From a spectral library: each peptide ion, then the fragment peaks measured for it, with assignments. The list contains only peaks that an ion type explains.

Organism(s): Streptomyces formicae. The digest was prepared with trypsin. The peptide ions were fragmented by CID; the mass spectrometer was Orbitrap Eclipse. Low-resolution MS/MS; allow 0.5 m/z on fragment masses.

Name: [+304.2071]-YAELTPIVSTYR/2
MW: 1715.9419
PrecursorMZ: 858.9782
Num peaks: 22
321.17 4 y2-NH3
440.32 16 a1
468.28 43 b1
526.32 7 y4
539.33 21 b2
668.31 46 b3
753.46 3 a4
781.40 33 b4
818.36 3 y7-NH3
835.47 66 y7
849.92 23 precursor-H2O^2
864.42 12 b5-H2O
882.48 64 b5
936.53 40 y8
1049.58 58 y9
1050.38 4 y9 13C
1092.58 16 b7
1178.69 40 y10
1191.64 26 b8
1249.64 100 y11
1278.66 8 b9
1524.69 5 b11-H2O
Confidence: 99%

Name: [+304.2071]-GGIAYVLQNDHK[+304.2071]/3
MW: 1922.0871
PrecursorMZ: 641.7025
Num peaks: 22
294.71 38 y2^2
409.25 25 y4^2
433.27 28 b6^2 or y1-H2O
451.29 100 y1
529.92 44 y6^2
532.28 16 b3
554.00 19 b8^2
588.44 69 y2
589.26 32 y2 13C
603.51 58 b4
604.52 19 b4 13C
635.73 28 precursor-H2O^3
703.49 32 y3
736.94 30 b11^2
766.48 69 b5
817.53 57 y4
818.35 27 y4 13C
847.60 26 b6-H2O
865.57 73 b6
866.56 28 b6 13C
978.68 50 b7
1335.74 26 b10
Confidence: 99%

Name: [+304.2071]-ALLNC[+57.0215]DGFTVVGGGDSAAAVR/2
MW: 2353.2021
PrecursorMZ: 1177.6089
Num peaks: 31
376.23 21 b1
489.25 30 b2
574.36 45 a3 or y6
602.41 19 b3
716.42 16 b4
803.46 14 y9
860.44 57 y10
861.31 22 y10 13C
959.45 43 y11
960.43 28 y11 13C
991.49 100 b6
992.44 64 b6 13C
1048.39 7 b7
1058.53 13 y12
1159.64 24 y13
1195.60 13 b8
1196.60 11 b8 13C
1296.64 16 b9
1345.72 7 y15-H2O
1346.77 9 y15-NH3
1363.63 91 y15
1377.71 11 b10-H2O
1395.66 14 b10
1396.60 11 b10 13C
1478.64 11 y16
1479.60 8 y16 13C
1494.74 28 b11
1638.63 8 y17
1752.74 15 y18
1780.76 16 b15
1867.87 8 b16
Confidence: 99%

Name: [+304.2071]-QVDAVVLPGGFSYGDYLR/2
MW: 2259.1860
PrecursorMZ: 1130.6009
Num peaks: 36
451.30 7 y3
532.35 4 b2
623.35 1 y5
647.39 23 b3
648.32 2 b3 13C
718.41 13 b4
789.41 2 a5
817.47 28 b5
818.49 3 b5 13C
873.45 3 y7
916.58 44 b6
917.60 4 b6 13C
1001.59 3 a7
1012.57 1 b7-NH3
1029.64 65 b7
1030.60 8 b7 13C
1077.60 3 y9
1078.60 1 y9 13C
1134.51 2 y10
1213.55 2 y11-H2O
1214.49 3 y11-NH3
1231.55 100 y11
1232.52 24 y11 13C
1326.70 2 y12-H2O
1344.66 34 y12
1345.60 10 y12 13C
1443.73 28 y13
1444.70 7 y13 13C
1542.77 10 y14
1543.75 3 y14 13C
1613.83 34 y15
1614.84 11 y15 13C
1728.84 12 y16
1729.82 5 y16 13C
1827.86 10 y17
1828.91 3 y17 13C
Confidence: 99%